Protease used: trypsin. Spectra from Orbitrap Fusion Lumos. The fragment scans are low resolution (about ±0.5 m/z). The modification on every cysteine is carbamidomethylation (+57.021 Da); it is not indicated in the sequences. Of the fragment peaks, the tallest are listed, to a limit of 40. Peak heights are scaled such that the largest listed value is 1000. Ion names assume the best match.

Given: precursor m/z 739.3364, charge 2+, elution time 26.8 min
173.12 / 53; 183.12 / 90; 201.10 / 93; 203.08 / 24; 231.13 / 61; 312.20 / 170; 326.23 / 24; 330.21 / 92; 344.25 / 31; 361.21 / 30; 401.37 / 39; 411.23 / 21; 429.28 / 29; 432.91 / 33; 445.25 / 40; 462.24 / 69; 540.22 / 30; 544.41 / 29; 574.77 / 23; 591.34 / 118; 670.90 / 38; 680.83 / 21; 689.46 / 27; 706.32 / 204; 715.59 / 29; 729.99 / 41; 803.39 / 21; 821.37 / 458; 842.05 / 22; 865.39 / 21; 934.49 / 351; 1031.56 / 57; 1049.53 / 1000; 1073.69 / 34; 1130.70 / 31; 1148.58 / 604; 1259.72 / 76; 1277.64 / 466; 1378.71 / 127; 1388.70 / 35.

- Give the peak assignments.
  361.21	y3 +GER
462.24	y4 +T
591.34	y5 +E
706.32	y6 +D
821.37	y7 +D
934.49	y8 +L
1049.53	y9 +D
1148.58	y10 +V
574.77	y10++
1277.64	y11 +E
1378.71	y12 +T
201.10	b2 +VT
330.21	b3 +E
429.28	b4 +V
544.41	b5 +D
344.25	y3-NH3
445.25	y4-NH3
689.46	y6-NH3
803.39	y7-H2O
1031.56	y9-H2O
1130.70	y10-H2O
1259.72	y11-H2O
680.83	y12-H2O++
183.12	b2-H2O
312.20	b3-H2O
173.12	a2
401.37	a4

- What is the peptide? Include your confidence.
  VTEVDLDDETGER (99%)